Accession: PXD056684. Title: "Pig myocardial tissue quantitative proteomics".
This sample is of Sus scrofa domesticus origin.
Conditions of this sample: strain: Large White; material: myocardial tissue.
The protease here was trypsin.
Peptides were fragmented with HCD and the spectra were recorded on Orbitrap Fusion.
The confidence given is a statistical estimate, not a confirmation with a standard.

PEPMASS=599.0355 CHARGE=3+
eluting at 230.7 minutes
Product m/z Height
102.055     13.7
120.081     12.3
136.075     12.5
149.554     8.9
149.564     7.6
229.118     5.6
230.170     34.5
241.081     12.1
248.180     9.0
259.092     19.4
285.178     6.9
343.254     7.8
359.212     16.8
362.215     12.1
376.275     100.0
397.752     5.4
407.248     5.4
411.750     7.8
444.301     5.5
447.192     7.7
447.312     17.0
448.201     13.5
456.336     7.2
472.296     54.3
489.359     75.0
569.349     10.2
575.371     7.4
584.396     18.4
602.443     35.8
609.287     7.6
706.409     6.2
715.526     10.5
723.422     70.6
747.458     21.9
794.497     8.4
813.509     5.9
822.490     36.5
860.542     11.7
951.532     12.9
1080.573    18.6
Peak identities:
376.275,y1+ +K(tmt)
489.359,y2+ +L
602.443,y3+ +L
715.526,y4+ +L
359.212,b1+ +(tmt)-E
472.296,b2+ +L
569.349,b3+ +P
723.422,b5+ +PG
822.490,b6+ +V
951.532,b7+ +E
1080.573,b8+ +E
444.301,a2+
794.497,a6+
229.118,internal-VE
241.081,internal-EE-H2O
259.092,internal-EE
609.287,internal-PPGVEE
102.055,imm E
230.170,cleaved tag
Best candidate: (tmt)-ELPPGVEELLLK(tmt)
Match confidence: firm, 99%
Formula: C78[13C]8H145N15[15N]2O23
Monoisotopic mass: 1794.0908 Da
Precursor mass error: -3.4 ppm
Neutral mass: 1794.085 Da